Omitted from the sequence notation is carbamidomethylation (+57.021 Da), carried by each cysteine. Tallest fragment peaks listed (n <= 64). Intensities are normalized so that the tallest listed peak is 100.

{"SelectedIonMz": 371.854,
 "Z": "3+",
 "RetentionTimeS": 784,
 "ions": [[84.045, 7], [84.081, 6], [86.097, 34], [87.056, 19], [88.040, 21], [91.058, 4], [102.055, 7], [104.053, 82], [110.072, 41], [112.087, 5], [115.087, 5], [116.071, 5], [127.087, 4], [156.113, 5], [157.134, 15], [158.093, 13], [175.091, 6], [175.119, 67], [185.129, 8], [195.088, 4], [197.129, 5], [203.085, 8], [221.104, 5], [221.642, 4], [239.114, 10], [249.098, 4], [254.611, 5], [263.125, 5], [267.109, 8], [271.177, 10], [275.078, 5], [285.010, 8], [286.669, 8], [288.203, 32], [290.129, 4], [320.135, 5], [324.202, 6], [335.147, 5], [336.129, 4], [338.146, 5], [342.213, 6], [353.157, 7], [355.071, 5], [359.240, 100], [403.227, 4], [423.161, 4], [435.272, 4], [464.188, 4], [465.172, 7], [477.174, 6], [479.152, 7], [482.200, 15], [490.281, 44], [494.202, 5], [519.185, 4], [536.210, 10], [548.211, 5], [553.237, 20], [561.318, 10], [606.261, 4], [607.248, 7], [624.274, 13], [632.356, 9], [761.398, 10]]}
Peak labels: 359.240 is y3, 104.053 is imm M, 175.119 is y1, 490.281 is y4, 110.072 is imm H, 86.097 is imm L/I, 288.203 is y2, 553.237 is b5, 87.056 is a1, 482.200 is b4, 157.134 is internal AL-CO, 624.274 is b6, 158.093 is y1-NH3, 561.318 is y5, 271.177 is y2-NH3, 239.114 is internal TH, 536.210 is b5-NH3, 761.398 is y7, 632.356 is y6, 185.129 is internal AL, 267.109 is internal HE, 203.085 is internal AM, 84.045 is imm E-H2O, 353.157 is b3, 102.055 is imm E, 465.172 is b4-NH3, 607.248 is b6-NH3, 175.091 is internal AM-CO, 342.213 is y3-NH3, 320.135 is internal HEA-H2O, 338.146 is internal HEA, 221.104 is internal TH-H2O, 335.147 is b3-H2O, 112.087 is imm R-NH3, 249.098 is internal HE-H2O, 336.129 is b3-NH3, 606.261 is b6-H2O, 464.188 is b4-H2O
Assignment: NTHEAAMALR
Est. probability: 99%
Molecular formula: C45H76N16O15S
Monoisotopic mass: 1112.5397 Da
Share of listed intensity explained: 82%
Order taken from the database: N1-H3

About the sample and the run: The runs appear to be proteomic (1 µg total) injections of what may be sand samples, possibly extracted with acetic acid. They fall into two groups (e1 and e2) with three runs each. Protease for the digest: trypsin. Fragmentation = HCD.